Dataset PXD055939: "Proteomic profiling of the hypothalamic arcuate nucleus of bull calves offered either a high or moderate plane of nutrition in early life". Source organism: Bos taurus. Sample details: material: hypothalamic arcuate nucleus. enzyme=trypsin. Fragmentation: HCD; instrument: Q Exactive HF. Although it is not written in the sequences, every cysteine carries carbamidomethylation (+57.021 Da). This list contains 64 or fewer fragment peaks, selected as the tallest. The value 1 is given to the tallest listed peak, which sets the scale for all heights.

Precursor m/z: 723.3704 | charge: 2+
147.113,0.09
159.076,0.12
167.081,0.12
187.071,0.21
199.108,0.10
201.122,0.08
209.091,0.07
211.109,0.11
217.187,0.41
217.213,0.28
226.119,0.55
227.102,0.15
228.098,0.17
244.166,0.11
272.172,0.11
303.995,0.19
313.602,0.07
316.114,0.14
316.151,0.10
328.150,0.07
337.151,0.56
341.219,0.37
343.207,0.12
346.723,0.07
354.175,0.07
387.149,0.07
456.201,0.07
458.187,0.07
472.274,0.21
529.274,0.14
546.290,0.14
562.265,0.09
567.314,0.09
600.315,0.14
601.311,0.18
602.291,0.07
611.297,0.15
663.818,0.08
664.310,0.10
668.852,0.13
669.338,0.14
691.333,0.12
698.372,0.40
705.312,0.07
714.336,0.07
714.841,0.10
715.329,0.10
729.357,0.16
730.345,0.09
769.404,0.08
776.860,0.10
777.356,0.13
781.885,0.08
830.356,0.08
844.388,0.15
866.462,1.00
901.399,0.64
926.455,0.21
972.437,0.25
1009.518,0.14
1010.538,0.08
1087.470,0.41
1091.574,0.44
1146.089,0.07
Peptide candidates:
  EPQPQPAPEPVEK - high
Bond coverage: 7 of 12; Protein match: Telomeric repeat-binding factor 2 (TERF2, A0AAA9SI19); Residues the ladder does not order: E1-P2, P4-Q5, P8-E9, P10-E12
Matched peaks: 147.113 -> y1, 199.108 -> a2, 209.091 -> b2-18, 227.102 -> b2, 337.151 -> b3-18, 354.175 -> int. QPQ, 472.274 -> y4, 546.290 -> y10(2+), 562.265 -> b5-18, 698.372 -> y6, 730.345 -> b7-18, 769.404 -> y7, 866.462 -> y8, 1091.574 -> y10